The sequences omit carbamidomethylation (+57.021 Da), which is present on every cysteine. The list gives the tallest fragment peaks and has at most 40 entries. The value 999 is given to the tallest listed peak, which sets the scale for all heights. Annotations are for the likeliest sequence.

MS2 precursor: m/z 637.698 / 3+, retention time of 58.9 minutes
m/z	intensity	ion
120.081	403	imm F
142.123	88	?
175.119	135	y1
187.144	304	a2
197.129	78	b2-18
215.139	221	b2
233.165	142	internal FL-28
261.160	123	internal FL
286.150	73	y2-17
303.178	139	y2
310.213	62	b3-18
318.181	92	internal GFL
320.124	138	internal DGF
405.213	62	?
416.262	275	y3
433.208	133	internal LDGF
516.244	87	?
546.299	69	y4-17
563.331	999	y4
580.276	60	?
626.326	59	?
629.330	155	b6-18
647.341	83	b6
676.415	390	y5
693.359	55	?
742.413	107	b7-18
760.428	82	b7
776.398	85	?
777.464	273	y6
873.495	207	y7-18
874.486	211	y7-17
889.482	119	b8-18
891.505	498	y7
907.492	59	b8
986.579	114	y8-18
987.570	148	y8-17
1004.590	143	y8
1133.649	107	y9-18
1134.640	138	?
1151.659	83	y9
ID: LTLDGFLFLNTLFIQR (0.99)
Mods: none
Explained intensity: 91%
Bond coverage: 11 of 15
From protein: Mitochondrial Rho GTPase 2 (RHOT2, Q8IXI1)
Position in protein: 246-261
Order not fixed by the main ion series: L1-T2, L3-F6

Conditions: The sample was taken from Homo sapiens. The protease used was trypsin. Fragmentation method: HCD.